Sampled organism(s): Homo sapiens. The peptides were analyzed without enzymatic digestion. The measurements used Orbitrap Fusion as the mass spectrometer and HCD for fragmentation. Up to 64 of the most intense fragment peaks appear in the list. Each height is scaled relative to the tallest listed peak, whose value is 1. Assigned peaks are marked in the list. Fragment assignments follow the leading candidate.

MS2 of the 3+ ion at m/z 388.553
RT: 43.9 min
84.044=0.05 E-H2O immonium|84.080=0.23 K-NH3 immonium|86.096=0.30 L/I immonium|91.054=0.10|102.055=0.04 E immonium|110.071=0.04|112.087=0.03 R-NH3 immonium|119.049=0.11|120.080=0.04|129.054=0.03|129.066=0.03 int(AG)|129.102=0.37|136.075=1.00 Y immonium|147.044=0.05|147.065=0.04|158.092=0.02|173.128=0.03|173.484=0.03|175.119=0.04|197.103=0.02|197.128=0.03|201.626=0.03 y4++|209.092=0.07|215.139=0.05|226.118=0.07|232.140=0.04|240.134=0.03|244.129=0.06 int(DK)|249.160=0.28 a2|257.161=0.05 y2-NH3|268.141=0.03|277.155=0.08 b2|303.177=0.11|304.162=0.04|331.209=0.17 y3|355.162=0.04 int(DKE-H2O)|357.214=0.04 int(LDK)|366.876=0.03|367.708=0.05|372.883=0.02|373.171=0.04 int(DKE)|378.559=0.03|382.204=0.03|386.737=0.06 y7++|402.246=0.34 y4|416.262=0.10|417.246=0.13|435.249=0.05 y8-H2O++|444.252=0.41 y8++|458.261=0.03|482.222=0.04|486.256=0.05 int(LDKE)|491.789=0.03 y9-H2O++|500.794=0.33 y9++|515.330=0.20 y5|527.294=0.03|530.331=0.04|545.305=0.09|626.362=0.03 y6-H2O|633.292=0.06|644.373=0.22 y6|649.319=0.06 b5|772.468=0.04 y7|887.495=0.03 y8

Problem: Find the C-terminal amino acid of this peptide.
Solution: Residue: valine (V).

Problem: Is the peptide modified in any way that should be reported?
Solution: No, nothing to report.

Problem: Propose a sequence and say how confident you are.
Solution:
* YLDKELAGRV (confidence 0.99)

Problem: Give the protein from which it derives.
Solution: Golgi-associated PDZ and coiled-coil motif-containing protein (GOPC, Q9HD26), residues 209 to 218.

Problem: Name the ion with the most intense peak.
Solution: The signal at m/z 136.075 is annotated Y immonium: the immonium ion of tyrosine.